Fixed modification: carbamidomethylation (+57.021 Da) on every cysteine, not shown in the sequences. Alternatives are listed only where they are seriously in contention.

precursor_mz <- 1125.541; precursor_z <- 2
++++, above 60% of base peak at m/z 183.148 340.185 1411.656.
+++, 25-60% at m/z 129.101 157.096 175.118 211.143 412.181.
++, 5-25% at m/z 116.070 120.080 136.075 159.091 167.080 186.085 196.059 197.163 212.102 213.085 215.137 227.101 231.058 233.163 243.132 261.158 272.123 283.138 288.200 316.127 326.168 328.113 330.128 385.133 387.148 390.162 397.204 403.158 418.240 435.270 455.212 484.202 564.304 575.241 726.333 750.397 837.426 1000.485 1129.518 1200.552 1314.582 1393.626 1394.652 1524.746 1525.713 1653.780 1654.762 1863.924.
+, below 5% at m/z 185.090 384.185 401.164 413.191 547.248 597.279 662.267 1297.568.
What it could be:
1. GVDDPIEIPNAEYSWEFIR (confidence 99%)
Modifications: none; Theoretical neutral mass: 2249.0641 Da; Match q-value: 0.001; Order not fixed by the main ion series: G1-V2
Marked peaks: 1411.656 is y11; 183.148 is internal PI-CO; 340.185 is internal PIE; 211.143 is internal PI; 129.101 is a2; 175.118 is y1; 157.096 is b2; 412.181 is internal PNAE; 283.138 is internal PNA; 328.113 is internal DDP; 212.102 is internal PN; 455.212 is internal DPIE; 387.148 is b4; 1524.746 is y12; 1000.485 is y7; 435.270 is y3; 1653.780 is y13; 159.091 is immonium W; 136.075 is immonium Y; 272.123 is b3; 213.085 is internal DP; 484.202 is b5; 243.132 is internal IE; 1394.652 is y11-NH3; 1863.924 is y15; 750.397 is y5; 403.158 is internal SWE; 575.241 is internal PNAEY; 837.426 is y6; 330.128 is internal VDD; 120.080 is immonium F; 726.333 is b7; 1314.582 is y10; 215.137 is internal IE-CO; 316.127 is internal WE; 326.168 is internal DPI; 233.163 is internal FI-CO; 1129.518 is y8; 564.304 is y4; 418.240 is y3-NH3; 288.200 is y2; 1393.626 is y11-H2O; 1200.552 is y9; 261.158 is internal FI; 186.085 is internal NA; 231.058 is internal DD; 597.279 is b6; 185.090 is internal DP-CO; 1297.568 is y10-NH3

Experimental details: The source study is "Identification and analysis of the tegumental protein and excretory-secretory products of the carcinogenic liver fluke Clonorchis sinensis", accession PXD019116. Organisms in this study: Rattus norvegicus and Clonorchis sinensis. Enzyme: trypsin. Acquisition was done on LTQ Orbitrap Elite.